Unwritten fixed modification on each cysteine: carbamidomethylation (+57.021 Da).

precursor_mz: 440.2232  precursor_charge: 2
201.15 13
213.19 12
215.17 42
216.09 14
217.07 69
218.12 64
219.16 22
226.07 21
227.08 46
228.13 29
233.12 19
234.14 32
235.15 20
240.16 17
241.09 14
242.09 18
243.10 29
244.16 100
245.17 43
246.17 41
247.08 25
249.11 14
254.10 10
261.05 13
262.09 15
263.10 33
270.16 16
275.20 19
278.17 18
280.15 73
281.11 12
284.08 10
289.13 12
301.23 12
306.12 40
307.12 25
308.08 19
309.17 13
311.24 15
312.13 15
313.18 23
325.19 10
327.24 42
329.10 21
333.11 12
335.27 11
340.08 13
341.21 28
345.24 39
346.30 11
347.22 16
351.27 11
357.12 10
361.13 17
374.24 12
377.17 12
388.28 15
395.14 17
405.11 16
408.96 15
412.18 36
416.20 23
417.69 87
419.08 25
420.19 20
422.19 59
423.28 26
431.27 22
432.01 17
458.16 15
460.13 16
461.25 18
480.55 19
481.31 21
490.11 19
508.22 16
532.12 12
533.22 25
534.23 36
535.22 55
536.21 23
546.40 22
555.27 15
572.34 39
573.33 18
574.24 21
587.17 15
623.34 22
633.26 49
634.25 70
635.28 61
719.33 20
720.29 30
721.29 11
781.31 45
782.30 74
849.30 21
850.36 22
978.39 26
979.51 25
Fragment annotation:
244.16  y2
345.24  y3
572.34  y5
719.33  y6
308.08  b2
422.19  b3
535.22  b4
555.27  y5-17
405.11  b3-17
280.15  a2
431.27  precursor-18(2+)
536.21  b4 isotope
573.33  y5 isotope
Top candidate: CFNLTPK
ID confidence: 99%
PTMs: only the fixed ones
Calculated monoisotopic mass: 878.4320 Da
Precursor error: -0.2 ppm
Cleavages seen: 5 of 6
Source protein: Choline dehydrogenase (gbsB, P71017)
Residues: 394-400

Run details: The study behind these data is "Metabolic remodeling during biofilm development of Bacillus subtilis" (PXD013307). Species: Bacillus subtilis subsp. subtilis NCIB 3610 = ATCC 6051 = DSM 10. The enzyme used for digestion was trypsin. Which fragmentation method? HCD. Low-resolution MS/MS; allow 0.5 m/z on fragment masses.